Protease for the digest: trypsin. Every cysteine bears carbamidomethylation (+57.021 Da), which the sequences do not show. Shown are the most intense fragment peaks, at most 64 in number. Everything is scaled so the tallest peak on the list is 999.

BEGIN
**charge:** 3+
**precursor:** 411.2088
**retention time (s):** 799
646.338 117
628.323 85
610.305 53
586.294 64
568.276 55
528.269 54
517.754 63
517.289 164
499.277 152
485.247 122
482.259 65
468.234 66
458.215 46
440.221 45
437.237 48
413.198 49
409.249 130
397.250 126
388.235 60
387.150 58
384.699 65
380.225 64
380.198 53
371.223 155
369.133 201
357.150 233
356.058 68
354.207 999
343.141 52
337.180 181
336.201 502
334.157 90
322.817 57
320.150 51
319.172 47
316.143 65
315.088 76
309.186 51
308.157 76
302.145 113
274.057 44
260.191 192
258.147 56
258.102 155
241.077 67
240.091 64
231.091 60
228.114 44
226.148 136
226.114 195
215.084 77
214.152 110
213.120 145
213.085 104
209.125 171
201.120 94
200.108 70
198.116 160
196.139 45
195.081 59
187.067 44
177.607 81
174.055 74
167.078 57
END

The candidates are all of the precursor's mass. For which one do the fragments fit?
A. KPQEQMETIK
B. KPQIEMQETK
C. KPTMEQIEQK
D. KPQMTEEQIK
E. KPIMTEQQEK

D
Series b and y, matched ions: 4 for A, 3 for B, 2 for C, 8 for D and 1 for E.

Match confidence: very strong, 98%
Interpreted peaks:
* 177.61 = b3^2
* 198.12 = internal-PQ-CO
* 209.13 = b2-NH3
* 213.09 = internal-TE-H2O
* 226.11 = internal-PQ
* 226.15 = b2
* 231.09 = internal-TE
* 240.09 = internal-EQ-H2O
* 258.10 = internal-EQ
* 260.19 = y2
* 336.20 = b3-H2O
* 337.18 = b3-NH3
* 354.21 = b3
* 357.15 = internal-PQM
* 369.13 = internal-EEQ-H2O
* 371.22 = y3-NH3
* 387.15 = internal-EEQ
* 485.25 = b4
* 499.28 = y4-H2O
* 517.29 = y4
* 568.28 = b5-H2O
* 586.29 = b5
* 628.32 = y5-H2O
* 646.34 = y5